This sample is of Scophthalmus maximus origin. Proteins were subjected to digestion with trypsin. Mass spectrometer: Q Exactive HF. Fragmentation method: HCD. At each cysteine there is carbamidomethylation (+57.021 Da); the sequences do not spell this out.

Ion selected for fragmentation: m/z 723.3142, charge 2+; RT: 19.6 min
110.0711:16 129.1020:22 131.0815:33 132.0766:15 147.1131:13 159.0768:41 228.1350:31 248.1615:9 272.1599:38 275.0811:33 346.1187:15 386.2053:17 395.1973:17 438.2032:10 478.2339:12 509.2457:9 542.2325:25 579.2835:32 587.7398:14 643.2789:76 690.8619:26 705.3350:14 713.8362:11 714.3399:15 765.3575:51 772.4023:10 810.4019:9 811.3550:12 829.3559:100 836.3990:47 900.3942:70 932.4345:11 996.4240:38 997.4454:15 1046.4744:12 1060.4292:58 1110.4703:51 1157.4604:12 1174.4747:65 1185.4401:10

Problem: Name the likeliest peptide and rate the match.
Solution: SAINCAWTM[Oxidation]M[Oxidation]TK (very strong, 99%)

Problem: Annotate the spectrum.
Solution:
y1 147.1131
y2 248.1615
y3 395.1973
y4 542.2325
y5 643.2789
y6 829.3559
y7 900.3942
y8 1060.4292
y9 1174.4747
y9++ 587.7398
b2 159.0768
b3 272.1599
b4 386.2053
y1-H2O 129.1020
y4-CH4SO 478.2339
y5-CH4SO 579.2835
y6-CH4SO 765.3575
y6-H2O 811.3550
y7-CH4SO 836.3990
y8-CH4SO 996.4240
y9-CH4SO 1110.4703
a2 131.0815
int. IN 228.1350
int. NC 275.0811
int. NCA 346.1187

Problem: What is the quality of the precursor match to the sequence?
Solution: The calculated m/z comes out at 723.3147, for an error of -0.7 ppm.

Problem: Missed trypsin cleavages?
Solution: Missed cleavages: none.

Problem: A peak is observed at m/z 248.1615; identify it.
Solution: Ion y2 is the peak at m/z 248.1615: the last 2 residues (TK), charge 1+.

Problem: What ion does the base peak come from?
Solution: The peak at m/z 829.3559 is y6: the last 6 residues (WTMMTK), charge 1+.